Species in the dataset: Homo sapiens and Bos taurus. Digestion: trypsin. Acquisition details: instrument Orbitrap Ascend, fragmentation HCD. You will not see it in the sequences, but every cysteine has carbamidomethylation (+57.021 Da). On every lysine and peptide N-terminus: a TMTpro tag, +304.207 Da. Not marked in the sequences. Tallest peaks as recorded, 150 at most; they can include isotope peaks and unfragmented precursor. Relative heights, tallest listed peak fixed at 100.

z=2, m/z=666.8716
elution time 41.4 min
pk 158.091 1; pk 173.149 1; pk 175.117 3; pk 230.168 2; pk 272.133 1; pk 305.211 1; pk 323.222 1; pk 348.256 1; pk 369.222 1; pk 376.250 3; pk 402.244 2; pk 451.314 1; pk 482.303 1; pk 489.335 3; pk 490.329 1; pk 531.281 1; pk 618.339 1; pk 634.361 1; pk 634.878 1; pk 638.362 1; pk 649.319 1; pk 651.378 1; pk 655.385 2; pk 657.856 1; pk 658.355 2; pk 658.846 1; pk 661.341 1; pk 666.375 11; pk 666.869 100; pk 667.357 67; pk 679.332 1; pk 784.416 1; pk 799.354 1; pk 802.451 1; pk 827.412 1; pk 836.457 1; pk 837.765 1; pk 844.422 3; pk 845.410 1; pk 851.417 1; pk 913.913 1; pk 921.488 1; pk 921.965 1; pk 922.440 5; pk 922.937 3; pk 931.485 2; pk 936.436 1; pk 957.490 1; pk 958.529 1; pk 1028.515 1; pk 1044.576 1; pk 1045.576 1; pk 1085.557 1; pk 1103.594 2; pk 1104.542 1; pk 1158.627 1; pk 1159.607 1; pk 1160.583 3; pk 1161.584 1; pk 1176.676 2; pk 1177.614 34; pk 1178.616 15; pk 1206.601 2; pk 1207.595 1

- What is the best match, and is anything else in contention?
    ALPSEELNR | almost certain, 99%

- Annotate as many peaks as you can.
  158.091 -> y1-NH3; 175.117 -> y1; 272.133 -> y2-NH3; 305.211 -> whole tag; 348.256 -> a1; 376.250 -> b1; 402.244 -> y3; 489.335 -> b2; 531.281 -> y4; 657.856 -> precursor-H2O(2+); 658.355 -> precursor-NH3(2+); 666.869 -> precursor(2+); 802.451 -> b5; 844.422 -> y7; 931.485 -> b6; 957.490 -> y8; 1044.576 -> b7; 1045.576 -> b7 13C; 1158.627 -> b8